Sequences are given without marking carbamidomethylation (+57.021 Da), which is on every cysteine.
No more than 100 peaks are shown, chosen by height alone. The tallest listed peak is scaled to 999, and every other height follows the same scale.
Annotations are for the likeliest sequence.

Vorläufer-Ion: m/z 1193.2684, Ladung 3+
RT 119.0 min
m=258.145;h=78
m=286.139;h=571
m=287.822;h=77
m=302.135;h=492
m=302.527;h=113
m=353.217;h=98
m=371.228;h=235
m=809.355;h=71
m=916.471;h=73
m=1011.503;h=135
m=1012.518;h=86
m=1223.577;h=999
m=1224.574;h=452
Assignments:
- b_3, 302.135
- b_9, 1011.503
- b_11, 1223.577
- y_3-H2O, 258.145
- int(DIG), 286.139
- b_11 isotope, 1224.574
ID: SVDIGGYYRPDPELVEGVMRPSQTLNTVIDGIS
ID confidence: 60%

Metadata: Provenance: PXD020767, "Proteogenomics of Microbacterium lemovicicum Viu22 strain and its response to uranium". This sample is of Microbacterium sp. LEw-1055 origin. Recorded for this sample: strain: Viu22. Digestion of the proteins employed trypsin. Spectra from Q Exactive HF.